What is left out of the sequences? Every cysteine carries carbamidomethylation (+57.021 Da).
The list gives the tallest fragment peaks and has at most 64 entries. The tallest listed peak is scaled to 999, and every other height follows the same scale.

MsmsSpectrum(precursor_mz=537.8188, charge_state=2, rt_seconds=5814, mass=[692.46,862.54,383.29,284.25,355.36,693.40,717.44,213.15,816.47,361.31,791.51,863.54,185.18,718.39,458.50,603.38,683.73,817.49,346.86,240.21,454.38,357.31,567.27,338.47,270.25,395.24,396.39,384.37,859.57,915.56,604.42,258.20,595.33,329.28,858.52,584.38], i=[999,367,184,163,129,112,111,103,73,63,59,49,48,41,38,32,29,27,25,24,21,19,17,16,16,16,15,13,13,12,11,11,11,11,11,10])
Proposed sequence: IVAVPSLGYR
Probability correct: 0.99
Modifications: none
Formula: C50H83N13O13
Monoisotopic mass: 1073.6233 Da
Mass error: -0.3 ppm
Share of listed intensity explained: 78%
Backbone bonds with an ion: 4 of 9
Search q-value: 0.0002
Residues the ladder does not order: I1-V2, P5-L7, G8-R10
Identified fragments:
395.24	y3
692.46	y6
346.86	y6++
791.51	y7
862.54	y8
213.15	b2
284.25	b3
383.29	b4
185.18	a2
355.36	a4
384.37	b4 isotope
693.40	y6 isotope
863.54	y8 isotope

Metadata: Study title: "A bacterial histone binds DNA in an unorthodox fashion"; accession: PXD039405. Enzyme: trypsin. Fragmentation | CID. Low-resolution MS/MS; allow 0.5 m/z on fragment masses.